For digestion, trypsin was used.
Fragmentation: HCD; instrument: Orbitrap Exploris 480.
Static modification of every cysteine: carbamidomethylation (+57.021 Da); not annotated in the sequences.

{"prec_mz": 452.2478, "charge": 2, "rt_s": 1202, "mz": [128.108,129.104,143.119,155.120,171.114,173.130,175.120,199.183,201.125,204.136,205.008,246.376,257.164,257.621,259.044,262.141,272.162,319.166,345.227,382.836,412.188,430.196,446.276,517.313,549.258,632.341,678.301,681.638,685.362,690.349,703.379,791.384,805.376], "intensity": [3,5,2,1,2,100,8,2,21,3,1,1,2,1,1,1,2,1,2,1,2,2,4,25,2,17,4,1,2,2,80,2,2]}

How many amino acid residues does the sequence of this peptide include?
Number of residues: 9.

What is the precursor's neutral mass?
That works out to 902.481 Da: (m/z − 1.00728) × 2.

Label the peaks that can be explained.
175.120 is y1 +R; 345.227 is y3 +AV; 446.276 is y4 +T; 517.313 is y5 +A; 632.341 is y6 +D; 703.379 is y7 +A; 201.125 is b2 +TV; 272.162 is b3 +A; 257.164 is y2-NH3; 685.362 is y7-H2O; 173.130 is a2; 143.119 is VA-CO internal; 171.114 is VA internal

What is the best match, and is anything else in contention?
TVADATAVR
Conf.: 99%

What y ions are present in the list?
y1, y3, y4, y5, y6 and y7.

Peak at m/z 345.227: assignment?
The peak at m/z 345.227 is the ion y3, which here means the last 3 residues (AVR), charge 1+.

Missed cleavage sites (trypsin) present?
It has none.